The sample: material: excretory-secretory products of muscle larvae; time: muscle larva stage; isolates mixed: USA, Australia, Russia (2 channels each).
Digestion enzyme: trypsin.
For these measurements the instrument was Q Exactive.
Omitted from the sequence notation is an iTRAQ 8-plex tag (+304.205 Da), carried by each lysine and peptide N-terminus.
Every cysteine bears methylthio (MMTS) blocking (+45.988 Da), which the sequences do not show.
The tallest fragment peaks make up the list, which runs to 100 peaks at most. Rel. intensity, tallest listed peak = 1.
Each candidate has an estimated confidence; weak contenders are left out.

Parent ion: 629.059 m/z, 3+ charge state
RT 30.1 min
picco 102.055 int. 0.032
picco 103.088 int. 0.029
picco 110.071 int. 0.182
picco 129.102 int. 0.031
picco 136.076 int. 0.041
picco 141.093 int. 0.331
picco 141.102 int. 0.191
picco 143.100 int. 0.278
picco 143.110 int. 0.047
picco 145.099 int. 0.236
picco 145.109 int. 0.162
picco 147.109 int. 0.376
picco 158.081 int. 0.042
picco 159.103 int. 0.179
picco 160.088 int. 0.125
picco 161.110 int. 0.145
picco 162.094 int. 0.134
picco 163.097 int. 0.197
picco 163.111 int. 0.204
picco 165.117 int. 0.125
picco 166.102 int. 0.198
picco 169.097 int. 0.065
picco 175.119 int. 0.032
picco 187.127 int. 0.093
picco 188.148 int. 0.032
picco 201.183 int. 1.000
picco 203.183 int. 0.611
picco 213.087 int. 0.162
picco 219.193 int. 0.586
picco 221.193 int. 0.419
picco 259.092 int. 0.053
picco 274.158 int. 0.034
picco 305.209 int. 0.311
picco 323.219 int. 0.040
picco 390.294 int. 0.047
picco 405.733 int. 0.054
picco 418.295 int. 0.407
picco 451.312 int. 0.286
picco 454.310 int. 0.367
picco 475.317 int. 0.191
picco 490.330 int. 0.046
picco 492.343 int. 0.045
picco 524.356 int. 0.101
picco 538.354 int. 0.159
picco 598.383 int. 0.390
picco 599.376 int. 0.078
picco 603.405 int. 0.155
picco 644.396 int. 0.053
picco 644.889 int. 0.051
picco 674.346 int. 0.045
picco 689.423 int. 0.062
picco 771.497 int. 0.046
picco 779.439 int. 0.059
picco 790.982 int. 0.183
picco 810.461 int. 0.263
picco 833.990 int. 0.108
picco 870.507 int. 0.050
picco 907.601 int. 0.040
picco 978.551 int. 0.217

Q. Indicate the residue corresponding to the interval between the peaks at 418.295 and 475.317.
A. The residue mass of glycine (G) is 57.021, which matches the gap of 57.022.

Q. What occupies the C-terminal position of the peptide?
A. Lysine, K.

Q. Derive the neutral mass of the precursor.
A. With 1.00728 as the proton mass, (m/z − 1.00728) × 3 = 1884.155 Da.

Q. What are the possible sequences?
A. LGKPAPDFK [0.99]

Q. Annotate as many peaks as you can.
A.
mz,ion
305.209,cleaved tag
405.733,y4(2+)
418.295,b1
451.312,y1
454.310,b3(2+)
475.317,b2
538.354,b5(2+)
598.383,y2
644.396,b7(2+)
810.461,y4
978.551,y6

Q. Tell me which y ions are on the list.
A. y1, y2, y4 and y6.